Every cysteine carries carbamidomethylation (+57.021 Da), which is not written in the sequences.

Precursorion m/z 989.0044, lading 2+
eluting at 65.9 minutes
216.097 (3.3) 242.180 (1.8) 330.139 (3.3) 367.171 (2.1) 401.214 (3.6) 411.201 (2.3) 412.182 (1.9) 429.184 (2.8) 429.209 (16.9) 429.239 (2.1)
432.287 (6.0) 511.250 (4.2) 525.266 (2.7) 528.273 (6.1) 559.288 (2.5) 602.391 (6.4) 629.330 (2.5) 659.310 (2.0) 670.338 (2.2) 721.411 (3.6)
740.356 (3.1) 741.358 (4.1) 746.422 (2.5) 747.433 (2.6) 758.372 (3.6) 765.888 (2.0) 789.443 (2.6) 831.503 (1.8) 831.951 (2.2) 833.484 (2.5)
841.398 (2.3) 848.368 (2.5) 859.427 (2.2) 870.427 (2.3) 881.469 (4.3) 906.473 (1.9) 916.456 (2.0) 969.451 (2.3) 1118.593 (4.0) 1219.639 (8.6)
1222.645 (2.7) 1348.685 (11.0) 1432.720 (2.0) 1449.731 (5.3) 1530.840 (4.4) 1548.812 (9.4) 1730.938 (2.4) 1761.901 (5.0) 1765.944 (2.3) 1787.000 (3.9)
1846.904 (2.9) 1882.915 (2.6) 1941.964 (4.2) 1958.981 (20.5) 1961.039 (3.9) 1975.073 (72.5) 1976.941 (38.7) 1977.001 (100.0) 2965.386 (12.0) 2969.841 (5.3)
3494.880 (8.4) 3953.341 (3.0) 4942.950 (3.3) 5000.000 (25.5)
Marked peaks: 432.287 y4, 602.391 y6 +GL, 1118.593 y10, 1219.639 y11 +T, 1348.685 y12 +E, 1449.731 y13 +T, 1548.812 y14 +V, 1761.901 y16 +NV, 881.469 y16²⁺, 216.097 b2 +SQ, 330.139 b3 +N, 429.209 b4 +V, 528.273 b5 +V, 629.330 b6 +T, 758.372 b7 +E, 859.427 b8 +T, 1432.720 y13-NH3, 765.888 y14-H2O²⁺, 411.201 b4-H2O, 412.182 b4-NH3, 511.250 b5-NH3, 740.356 b7-H2O, 841.398 b8-H2O, 969.451 b9-H2O, 401.214 a4, 1977.001 parent, 429.239 int(VVTE)
Best hit: SQNVVTETQCDLGLTALK
Posterior probability: 99%
Mods: only the fixed ones
Theoretical neutral mass: 1975.9885 Da
Error: +2.9 ppm
Share of listed intensity explained: 46%
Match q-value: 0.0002
Precursor neutral mass: 1975.994 Da
Residues whose order the peaks leave open: S1-Q2, Q9-L12, G13-L14, T15-K18

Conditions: The sample material stems from Adineta vaga. Sample conditions: material: whole animal soluble protein extract. Proteolysis was carried out with trypsin. The spectra were recorded on timsTOF Pro.